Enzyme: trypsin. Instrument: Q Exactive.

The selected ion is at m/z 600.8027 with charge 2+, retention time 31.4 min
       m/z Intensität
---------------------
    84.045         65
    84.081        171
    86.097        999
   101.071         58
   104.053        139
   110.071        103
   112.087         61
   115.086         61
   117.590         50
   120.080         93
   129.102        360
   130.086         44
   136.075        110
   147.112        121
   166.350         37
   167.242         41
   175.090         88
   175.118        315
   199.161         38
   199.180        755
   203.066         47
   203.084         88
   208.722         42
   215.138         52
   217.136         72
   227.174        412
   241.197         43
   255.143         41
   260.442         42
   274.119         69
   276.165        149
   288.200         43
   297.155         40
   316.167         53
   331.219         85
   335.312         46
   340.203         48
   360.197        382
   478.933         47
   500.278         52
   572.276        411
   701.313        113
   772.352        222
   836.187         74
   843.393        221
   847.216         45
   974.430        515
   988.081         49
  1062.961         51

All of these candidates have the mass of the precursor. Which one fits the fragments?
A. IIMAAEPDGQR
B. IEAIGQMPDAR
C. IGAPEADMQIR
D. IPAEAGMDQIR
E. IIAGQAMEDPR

IIMAAEPDGQR, labeled A. Ion matches (b and y): 8 for A, 1 for B, 2 for C, 2 for D and 3 for E.

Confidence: 0.99
Peak labels: y1 +R (175.118), y3 +GQ (360.197), y5 +PD (572.276), y6 +E (701.313), y7 +A (772.352), y8 +A (843.393), y9 +M (974.430), b2 +II (227.174), b3-H2O (340.203), a2 (199.180), int. MA-CO (175.090), int. MA (203.084), int. MAA (274.119), int. IMA (316.167), imm(E-H2O) (84.045), imm(L/I) (86.097), imm(Q) (101.071), imm(M) (104.053), imm(R-NH3) (112.087)